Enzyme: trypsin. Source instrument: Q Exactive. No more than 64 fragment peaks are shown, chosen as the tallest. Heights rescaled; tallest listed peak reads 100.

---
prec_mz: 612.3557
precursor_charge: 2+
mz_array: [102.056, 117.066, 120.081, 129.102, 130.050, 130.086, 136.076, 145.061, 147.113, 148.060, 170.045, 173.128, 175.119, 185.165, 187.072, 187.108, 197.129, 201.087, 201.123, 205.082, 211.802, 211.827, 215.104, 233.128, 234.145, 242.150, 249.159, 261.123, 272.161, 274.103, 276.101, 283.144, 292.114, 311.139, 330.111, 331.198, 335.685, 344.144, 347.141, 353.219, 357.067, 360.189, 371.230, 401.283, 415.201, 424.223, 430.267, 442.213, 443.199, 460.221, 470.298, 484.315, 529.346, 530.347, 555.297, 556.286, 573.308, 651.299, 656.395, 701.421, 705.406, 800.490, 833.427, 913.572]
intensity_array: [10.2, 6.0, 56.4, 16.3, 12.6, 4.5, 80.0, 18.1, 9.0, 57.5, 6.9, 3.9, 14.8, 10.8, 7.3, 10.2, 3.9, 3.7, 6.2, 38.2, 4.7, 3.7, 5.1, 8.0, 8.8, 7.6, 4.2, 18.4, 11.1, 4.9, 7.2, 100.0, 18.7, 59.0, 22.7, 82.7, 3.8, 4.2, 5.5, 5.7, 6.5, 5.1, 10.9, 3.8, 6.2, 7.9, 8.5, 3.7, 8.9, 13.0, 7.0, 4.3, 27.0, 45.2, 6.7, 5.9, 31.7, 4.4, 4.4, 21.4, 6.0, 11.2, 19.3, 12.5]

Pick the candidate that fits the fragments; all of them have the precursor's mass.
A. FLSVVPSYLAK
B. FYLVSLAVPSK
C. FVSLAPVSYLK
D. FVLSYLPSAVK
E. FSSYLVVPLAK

Answer: B
Count the b and y ions that match: 1 for A, 9 for B, 1 for C, 1 for D and 1 for E.

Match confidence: confident
Explained peaks: 283.144 -> a2, 331.198 -> y3, 136.076 -> Imm-Y, 311.139 -> b2, 120.081 -> Imm-F, 701.421 -> y7, 129.102 -> y1-H2O, 913.572 -> y9, 800.490 -> y8, 272.161 -> internal-SLA, 371.230 -> internal-VSLA, 187.108 -> internal-VS, 147.113 -> y1, 234.145 -> y2, 430.267 -> y4, 424.223 -> b3, 242.150 -> y5-H2O^2+, 201.123 -> internal-SL, 130.086 -> y1-NH3, 173.128 -> internal-SL-CO, 197.129 -> internal-VP